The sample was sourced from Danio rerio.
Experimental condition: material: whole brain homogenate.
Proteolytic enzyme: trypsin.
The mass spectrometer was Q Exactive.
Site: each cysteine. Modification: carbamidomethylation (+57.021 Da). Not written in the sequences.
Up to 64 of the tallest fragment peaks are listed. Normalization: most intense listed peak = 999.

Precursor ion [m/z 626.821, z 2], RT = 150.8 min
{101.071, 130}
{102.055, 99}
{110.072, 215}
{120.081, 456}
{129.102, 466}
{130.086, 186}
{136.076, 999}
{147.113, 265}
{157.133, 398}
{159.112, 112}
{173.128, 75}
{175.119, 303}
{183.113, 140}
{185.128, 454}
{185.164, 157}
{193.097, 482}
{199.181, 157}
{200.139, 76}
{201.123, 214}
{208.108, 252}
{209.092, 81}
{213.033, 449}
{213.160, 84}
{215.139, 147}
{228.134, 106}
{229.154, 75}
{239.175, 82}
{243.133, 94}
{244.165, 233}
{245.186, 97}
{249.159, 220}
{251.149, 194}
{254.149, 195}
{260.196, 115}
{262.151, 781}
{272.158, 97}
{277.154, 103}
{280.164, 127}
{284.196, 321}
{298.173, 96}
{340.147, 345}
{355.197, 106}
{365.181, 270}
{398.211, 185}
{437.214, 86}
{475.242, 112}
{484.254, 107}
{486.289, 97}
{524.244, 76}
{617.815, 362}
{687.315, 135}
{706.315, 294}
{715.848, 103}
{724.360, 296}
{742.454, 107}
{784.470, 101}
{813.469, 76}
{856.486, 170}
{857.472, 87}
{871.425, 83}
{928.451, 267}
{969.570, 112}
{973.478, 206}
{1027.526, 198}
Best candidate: QPVGFVTFDSR
P(correct): 99%
PTMs: none
Elemental formula: C57H85N15O17
Calculated monoisotopic mass: 1251.6248 Da
Backbone bonds with an ion: 7 of 10
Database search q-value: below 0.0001
Neutral mass: 1251.627 Da
Peak identities: 101.07 a1, 120.08 imm. F, 175.12 y1, 208.11 b2-H2O, 209.09 b2-NH3, 254.15 PVG internal, 262.15 y2, 365.18 b4-NH3, 524.24 y4, 617.82 p-H2O++, 724.36 y6, 871.43 y7, 928.45 y8, 973.48 b9-H2O, 1027.53 y9